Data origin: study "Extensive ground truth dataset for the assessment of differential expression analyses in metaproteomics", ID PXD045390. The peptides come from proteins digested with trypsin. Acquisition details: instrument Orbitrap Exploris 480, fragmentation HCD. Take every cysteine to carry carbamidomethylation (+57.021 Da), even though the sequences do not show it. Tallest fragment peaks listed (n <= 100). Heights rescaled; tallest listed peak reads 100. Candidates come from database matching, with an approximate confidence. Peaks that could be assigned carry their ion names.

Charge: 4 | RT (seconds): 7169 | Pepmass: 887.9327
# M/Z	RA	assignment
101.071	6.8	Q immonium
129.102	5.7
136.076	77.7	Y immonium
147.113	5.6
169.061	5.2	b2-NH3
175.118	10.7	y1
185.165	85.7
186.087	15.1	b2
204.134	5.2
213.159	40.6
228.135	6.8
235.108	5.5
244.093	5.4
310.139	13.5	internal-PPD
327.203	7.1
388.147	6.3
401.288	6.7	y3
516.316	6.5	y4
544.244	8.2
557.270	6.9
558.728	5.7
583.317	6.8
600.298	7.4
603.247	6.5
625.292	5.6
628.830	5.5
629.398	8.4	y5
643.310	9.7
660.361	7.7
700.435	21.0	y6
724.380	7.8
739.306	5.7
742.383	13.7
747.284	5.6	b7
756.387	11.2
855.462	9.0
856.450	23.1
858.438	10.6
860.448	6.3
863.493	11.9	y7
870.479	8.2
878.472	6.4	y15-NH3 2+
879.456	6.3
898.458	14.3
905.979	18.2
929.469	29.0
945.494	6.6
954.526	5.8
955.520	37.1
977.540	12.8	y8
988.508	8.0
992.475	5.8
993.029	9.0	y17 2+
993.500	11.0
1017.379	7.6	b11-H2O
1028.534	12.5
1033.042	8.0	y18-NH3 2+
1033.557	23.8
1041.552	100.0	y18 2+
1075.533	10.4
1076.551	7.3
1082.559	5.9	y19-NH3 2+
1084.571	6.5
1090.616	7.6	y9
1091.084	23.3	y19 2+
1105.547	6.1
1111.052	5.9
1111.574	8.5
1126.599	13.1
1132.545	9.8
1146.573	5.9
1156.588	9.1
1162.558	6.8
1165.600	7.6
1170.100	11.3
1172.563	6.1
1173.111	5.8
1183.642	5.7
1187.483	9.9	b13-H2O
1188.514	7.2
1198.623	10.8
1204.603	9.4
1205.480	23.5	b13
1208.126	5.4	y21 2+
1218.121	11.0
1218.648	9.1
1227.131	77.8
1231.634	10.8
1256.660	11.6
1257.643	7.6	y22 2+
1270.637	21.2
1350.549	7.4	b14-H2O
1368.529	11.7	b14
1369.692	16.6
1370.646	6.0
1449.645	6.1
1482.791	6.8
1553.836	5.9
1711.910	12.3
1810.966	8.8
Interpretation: GQSETDEGSGSVAYVPPDPKDDVQLNYALDLLR (prob. 99%)
Modified residues: none
Calculated mass: 3547.6955 Da
Error: +1.8 ppm
Cleavages seen: 16 of 32
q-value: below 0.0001
Neutral mass: 3547.702 Da
Residues whose order the peaks leave open: G1-Q2, S3-E7, G8-S11, P17-Q24